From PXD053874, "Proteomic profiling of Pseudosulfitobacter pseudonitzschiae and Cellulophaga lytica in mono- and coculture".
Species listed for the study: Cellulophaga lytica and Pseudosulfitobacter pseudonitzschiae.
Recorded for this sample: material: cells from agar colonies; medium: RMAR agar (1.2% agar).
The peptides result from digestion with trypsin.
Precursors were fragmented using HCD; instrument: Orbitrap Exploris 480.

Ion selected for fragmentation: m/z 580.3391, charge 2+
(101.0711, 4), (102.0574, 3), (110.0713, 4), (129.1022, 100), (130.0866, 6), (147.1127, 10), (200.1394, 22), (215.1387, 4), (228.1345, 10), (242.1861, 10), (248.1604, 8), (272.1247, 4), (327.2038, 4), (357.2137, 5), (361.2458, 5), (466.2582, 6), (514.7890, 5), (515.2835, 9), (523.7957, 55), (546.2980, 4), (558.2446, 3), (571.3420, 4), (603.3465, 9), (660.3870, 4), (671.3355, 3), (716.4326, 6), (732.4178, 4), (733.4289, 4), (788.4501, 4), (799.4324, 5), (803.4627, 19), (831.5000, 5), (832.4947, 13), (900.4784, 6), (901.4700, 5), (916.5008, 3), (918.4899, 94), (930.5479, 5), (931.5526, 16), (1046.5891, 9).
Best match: IKDSLNQLTK (secure)
Matched intensity: 81%
Bond coverage: 8 of 9
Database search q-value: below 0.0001
Protein: NADP-dependent oxidoreductase domain protein (Celly_1137, F0RFL7)
Protein positions: 220-229
Observed mass: 1158.664 Da
Assignments:
(101.0711, 4) = immonium Q, (102.0574, 3) = ?, (110.0713, 4) = ?, (129.1022, 100) = y1-H2O, (130.0866, 6) = y1-NH3, (147.1127, 10) = y1, (200.1394, 22) = int. LN-CO, (215.1387, 4) = int. LT, (228.1345, 10) = int. LN, (242.1861, 10) = b2, (248.1604, 8) = y2, (272.1247, 4) = ?, (327.2038, 4) = ?, (357.2137, 5) = b3, (361.2458, 5) = y3, (466.2582, 6) = ?, (514.7890, 5) = y9-H2O(2+), (515.2835, 9) = y9-NH3(2+), (523.7957, 55) = y9(2+), (546.2980, 4) = ?, (558.2446, 3) = ?, (571.3420, 4) = ?, (603.3465, 9) = y5, (660.3870, 4) = ?, (671.3355, 3) = ?, (716.4326, 6) = y6, (732.4178, 4) = ?, (733.4289, 4) = ?, (788.4501, 4) = ?, (799.4324, 5) = b7, (803.4627, 19) = y7, (831.5000, 5) = ?, (832.4947, 13) = ?, (900.4784, 6) = y8-H2O, (901.4700, 5) = y8-NH3, (916.5008, 3) = ?, (918.4899, 94) = y8, (930.5479, 5) = ?, (931.5526, 16) = ?, (1046.5891, 9) = y9.